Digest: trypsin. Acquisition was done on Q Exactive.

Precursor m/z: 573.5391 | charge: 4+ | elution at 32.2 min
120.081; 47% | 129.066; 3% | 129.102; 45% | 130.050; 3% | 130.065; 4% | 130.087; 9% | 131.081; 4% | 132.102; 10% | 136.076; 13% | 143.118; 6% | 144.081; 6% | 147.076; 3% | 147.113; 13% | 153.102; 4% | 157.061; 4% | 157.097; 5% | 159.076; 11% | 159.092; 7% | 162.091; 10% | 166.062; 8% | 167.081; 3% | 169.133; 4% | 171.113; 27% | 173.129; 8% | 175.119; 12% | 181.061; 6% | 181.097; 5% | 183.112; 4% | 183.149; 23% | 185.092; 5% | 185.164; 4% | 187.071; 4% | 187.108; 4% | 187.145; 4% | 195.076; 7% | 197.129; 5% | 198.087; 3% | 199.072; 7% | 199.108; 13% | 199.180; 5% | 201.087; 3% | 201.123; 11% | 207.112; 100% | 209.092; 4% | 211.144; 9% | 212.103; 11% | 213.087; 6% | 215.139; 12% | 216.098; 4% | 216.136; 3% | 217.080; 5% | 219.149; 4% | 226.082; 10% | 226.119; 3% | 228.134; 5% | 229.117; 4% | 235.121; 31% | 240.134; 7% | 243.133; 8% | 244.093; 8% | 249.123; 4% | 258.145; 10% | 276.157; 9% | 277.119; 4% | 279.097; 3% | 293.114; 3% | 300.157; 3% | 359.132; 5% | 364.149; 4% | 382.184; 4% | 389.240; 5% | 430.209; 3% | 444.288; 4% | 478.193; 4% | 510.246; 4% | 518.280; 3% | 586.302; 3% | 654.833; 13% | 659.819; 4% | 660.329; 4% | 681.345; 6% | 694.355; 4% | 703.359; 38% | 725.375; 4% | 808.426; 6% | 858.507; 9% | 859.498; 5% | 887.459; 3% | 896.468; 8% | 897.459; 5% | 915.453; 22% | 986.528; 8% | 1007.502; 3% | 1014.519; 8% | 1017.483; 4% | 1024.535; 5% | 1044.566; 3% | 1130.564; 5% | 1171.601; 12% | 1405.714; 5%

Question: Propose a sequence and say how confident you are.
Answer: SFENPTPIPHFQSKYEIEK
Confidence: secure
Alternative assignments: -

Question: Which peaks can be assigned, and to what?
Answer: 120.081 [imm F], 129.102 [y1-18], 130.087 [y1-17], 136.076 [imm Y], 147.113 [y1], 207.112 [a2], 258.145 [y2-18], 276.157 [y2], 364.149 [b3], 382.184 [internal PHF], 389.240 [y3], 478.193 [b4], 510.246 [internal PHFQ], 518.280 [y4], 586.302 [y9(2+)], 654.833 [y10(2+)], 681.345 [y5], 694.355 [y11-18(2+)], 703.359 [y11(2+)], 725.375 [internal PHFQSK], 808.426 [y13(2+)], 896.468 [y7], 1007.502 [y8-17], 1024.535 [y8], 1171.601 [y9], 1405.714 [y11]

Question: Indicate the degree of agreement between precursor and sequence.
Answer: The computed m/z is 573.5390; the error is therefore +0.1 ppm.

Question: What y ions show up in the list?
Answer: y1, y2, y3, y4, y5, y7, y8, y9, y10, y11 and y13.